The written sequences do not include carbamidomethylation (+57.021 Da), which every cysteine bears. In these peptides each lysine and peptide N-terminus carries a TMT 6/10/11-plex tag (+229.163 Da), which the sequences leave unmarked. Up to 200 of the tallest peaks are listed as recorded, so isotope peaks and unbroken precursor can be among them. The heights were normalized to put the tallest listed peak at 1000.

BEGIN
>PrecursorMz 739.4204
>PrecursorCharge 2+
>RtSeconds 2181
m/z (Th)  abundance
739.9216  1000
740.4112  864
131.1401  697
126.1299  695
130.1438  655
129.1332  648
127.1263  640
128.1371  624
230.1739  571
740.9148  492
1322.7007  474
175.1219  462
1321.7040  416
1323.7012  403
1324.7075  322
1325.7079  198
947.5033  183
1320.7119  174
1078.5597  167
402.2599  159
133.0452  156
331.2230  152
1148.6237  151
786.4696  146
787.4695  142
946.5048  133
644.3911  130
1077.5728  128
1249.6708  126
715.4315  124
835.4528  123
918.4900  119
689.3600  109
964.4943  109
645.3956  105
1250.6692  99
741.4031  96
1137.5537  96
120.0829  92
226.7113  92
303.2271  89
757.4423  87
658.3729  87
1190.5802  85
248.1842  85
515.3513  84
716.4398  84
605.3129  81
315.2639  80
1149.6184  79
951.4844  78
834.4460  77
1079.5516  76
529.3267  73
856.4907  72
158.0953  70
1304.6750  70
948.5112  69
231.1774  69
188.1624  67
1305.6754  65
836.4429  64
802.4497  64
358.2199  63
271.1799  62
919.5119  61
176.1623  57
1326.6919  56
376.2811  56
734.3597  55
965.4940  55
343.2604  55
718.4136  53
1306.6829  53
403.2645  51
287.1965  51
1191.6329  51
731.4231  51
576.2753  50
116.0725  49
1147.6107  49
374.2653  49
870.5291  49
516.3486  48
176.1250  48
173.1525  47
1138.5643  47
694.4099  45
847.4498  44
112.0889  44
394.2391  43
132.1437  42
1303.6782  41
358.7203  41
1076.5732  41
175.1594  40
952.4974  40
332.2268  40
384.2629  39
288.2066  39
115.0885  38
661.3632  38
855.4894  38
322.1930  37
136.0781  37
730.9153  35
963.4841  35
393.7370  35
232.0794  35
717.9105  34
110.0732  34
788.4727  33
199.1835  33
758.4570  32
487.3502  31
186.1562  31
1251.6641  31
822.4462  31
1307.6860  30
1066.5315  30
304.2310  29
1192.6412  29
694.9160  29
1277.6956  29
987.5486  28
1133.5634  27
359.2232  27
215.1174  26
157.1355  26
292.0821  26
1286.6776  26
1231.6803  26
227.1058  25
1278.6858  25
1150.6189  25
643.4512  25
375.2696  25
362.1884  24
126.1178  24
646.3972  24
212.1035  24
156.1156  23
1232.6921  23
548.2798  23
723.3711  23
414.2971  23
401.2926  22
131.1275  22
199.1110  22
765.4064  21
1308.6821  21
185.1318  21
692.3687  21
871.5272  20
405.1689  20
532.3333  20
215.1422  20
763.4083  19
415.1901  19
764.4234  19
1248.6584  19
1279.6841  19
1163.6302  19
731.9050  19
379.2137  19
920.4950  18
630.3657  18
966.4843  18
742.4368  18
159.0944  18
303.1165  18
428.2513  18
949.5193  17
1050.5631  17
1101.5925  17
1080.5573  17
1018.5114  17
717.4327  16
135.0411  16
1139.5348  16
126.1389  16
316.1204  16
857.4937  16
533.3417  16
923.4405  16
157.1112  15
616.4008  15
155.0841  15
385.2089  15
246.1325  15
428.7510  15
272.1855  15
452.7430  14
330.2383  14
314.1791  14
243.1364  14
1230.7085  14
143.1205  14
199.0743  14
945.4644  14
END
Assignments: 112.0889 Imm-R-NH3; 126.1178 reporter ion; 126.1299 reporter ion; 127.1263 reporter ion; 128.1371 reporter ion; 129.1332 reporter ion; 130.1438 reporter ion; 131.1401 reporter ion; 132.1437 reporter ion isotope; 133.0452 Imm-C(cam); 157.1112 y1-H2O; 158.0953 y1-NH3; 175.1219 y1; 176.1250 y1 isotope; 230.1739 whole tag; 231.1774 whole tag isotope; 271.1799 y2-NH3; 272.1855 y2-NH3 isotope; 288.2066 y2; 303.1165 int. AAC; 303.2271 a1; 304.2310 a1 isotope; 314.1791 int. AIE; 331.2230 b1; 332.2268 b1 isotope; 358.2199 int. MLL; 359.2232 int. MLL isotope; 374.2653 a2; 375.2696 a2 isotope; 384.2629 y3-NH3; 385.2089 int. AIEA; 401.2926 y3; 402.2599 b2; 403.2645 b2 isotope; 405.1689 int. CML; 487.3502 a3; 515.3513 b3; 516.3486 b3 isotope; 532.3333 y4; 616.4008 a4; 644.3911 b4; 645.3956 b4 isotope; 646.3972 b4 2nd isotope; 692.3687 y5; 715.4315 b5; 716.4398 b5 isotope; 717.4327 b5 2nd isotope; 730.9153 prec-NH3^2+; 731.4231 prec-NH3^2+ isotope; 763.4083 y6; 764.4234 y6 isotope; 786.4696 b6; 787.4695 b6 isotope; 788.4727 b6 2nd isotope; 834.4460 y7; 945.4644 y8-H2O; 946.5048 b7; 963.4841 y8; 1076.5732 y9; 1147.6107 y10
Likeliest peptide: TAIEAACMLLR
Conf.: 99%
Modifications: only the fixed ones | Precursor mass error: +18.1 ppm | Backbone bonds with an ion: 10 of 10 | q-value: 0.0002 | Neutral mass: 1476.826 Da

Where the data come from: In terms of species, the sample is from Arabidopsis thaliana. The digestion used trypsin. For these measurements the instrument was Q Exactive and fragmentation was done by HCD.